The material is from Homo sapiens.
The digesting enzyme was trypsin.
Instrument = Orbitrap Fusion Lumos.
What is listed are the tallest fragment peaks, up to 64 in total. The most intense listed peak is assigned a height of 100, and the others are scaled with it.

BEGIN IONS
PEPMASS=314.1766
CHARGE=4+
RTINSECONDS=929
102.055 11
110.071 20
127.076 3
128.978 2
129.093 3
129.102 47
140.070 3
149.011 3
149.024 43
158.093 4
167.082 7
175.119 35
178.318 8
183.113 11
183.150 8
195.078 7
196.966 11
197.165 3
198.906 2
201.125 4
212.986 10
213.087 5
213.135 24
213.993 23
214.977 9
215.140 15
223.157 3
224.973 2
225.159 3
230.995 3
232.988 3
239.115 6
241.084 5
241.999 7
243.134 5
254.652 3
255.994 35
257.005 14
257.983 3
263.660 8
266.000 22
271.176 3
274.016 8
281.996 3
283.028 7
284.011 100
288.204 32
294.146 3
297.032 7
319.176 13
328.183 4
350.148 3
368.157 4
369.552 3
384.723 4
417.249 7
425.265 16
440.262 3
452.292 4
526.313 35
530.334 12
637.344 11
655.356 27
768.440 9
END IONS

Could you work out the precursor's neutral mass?
1252.677 Da, from (m/z − 1.00728) × 4.

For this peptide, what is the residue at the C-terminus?
R (arginine).

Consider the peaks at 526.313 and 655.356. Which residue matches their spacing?
The step is 129.043; glutamate (E) has residue mass 129.043 and matches it.

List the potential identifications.
1. EEVKLETHIR (secure, 99%)

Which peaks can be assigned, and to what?
- 526.313: y(4)
- 175.119: y(1)
- 288.204: y(2)
- 655.356: y(5)
- 213.135: y(3)++
- 110.071: imm. H
- 425.265: y(3)
- 319.176: y(5)-H2O++
- 102.055: a(1)
- 637.344: y(5)-H2O
- 768.440: y(6)
- 263.660: y(4)++
- 241.084: b(2)-H2O
- 328.183: y(5)++
- 368.157: int(ETH)
- 384.723: y(6)++
- 158.093: y(1)-NH3
- 254.652: y(4)-H2O++
- 350.148: int(ETH-H2O)
- 271.176: y(2)-NH3
- 440.262: y(7)-NH3++

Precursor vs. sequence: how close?
The deviation from the calculated m/z of 314.1767 is -0.2 ppm.

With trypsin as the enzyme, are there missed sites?
Number missed: 1, directly after K4.

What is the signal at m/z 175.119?
m/z 175.119: y(1), the last residue (R), charge 1+.

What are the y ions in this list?
y1, y2, y3, y4, y5 and y6.